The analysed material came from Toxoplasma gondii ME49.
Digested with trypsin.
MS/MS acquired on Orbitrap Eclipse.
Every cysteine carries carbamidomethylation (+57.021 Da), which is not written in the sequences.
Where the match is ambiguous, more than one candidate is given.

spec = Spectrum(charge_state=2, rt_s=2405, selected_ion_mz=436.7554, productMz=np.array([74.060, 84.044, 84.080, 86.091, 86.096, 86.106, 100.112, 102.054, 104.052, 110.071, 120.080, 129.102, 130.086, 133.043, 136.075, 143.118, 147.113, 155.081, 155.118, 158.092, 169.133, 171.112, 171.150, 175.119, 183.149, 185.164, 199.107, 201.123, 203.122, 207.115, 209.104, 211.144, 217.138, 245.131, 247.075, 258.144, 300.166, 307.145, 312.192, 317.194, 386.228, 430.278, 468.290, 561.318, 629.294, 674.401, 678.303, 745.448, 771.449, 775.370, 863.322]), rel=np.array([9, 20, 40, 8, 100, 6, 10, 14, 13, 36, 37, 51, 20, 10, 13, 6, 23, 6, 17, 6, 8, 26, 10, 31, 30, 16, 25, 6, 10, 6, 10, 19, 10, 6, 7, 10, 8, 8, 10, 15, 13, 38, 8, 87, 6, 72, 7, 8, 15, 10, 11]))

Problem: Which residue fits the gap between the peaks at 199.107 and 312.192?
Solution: Measured gap 113.085 versus residue mass 113.084: a match to leucine or isoleucine (L/I).

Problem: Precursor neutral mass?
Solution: 871.496 Da = 2 × (m/z − 1.00728).

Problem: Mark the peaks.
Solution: 175.12 is y1+ +R | 317.19 is y3+ +AA | 430.28 is y4+ +I | 561.32 is y5+ +M | 674.40 is y6+ +L | 771.45 is y7+ +P | 386.23 is y7++ | 199.11 is b2+ +TP | 312.19 is b3+ +L | 158.09 is y1-NH3+ | 300.17 is y3-NH3+ | 74.06 is a1+ | 171.11 is a2+ | 183.15 is PL-CO internal | 211.14 is PL internal | 217.14 is LM-CO internal | 245.13 is LM internal | 86.10 is immonium L/I | 104.05 is immonium M

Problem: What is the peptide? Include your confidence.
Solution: TPLMIAAR (firm)

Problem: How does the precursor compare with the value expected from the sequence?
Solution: Referenced to the computed m/z of 436.7548, the error is +1.5 ppm.

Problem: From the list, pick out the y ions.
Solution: y1, y3, y4, y5, y6 and y7.

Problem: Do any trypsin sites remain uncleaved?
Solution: None present.

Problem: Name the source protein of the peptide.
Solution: Rhoptry neck protein RON9 (RON9, S8GD61), residues 1186 to 1193.